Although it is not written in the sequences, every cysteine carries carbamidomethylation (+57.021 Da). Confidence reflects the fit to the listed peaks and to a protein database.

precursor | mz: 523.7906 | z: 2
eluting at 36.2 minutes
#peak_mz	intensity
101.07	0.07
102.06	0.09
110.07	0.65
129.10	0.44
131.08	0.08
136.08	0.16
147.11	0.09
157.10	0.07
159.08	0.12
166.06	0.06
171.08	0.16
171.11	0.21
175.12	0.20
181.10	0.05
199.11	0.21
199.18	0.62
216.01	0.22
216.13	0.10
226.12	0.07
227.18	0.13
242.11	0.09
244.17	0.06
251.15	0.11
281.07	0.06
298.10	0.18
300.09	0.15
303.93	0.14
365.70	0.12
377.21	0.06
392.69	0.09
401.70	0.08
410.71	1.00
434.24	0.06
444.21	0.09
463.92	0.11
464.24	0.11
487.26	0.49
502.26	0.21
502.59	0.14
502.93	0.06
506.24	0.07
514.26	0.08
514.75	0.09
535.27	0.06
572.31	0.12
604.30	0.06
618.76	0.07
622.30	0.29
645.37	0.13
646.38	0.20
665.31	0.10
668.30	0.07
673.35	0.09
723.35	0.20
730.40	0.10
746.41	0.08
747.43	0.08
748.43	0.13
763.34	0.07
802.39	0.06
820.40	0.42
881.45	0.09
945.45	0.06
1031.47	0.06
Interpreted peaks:
377.21,y3 +KTE
464.24,y4 +S
535.27,y5 +A
622.30,y6 +S
723.35,y7 +T
820.40,y8 +P
410.71,y8(2+)
227.18,b2 +II
604.30,y6-18
802.39,y8-18
401.70,y8-18(2+)
199.18,a2
444.21,int(PTSAS)
102.06,Imm-E
Possible sequences: {"IIPTSASKTE": "99%"}
PTMs: none; Chemical formula: C45H79N11O17; Explained intensity: 33%; From protein: Vesicle-associated membrane protein-associated protein B (Vapb, Q9QY76); Location: 140-149; Measured neutral mass: 1045.567 Da; Order not shown by the fragments: K8-E10

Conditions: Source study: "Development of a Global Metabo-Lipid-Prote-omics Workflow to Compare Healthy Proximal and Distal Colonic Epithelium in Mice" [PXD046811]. Taxon: Mus musculus. Protein cleavage by trypsin. These are HCD spectra acquired on Q Exactive HF-X.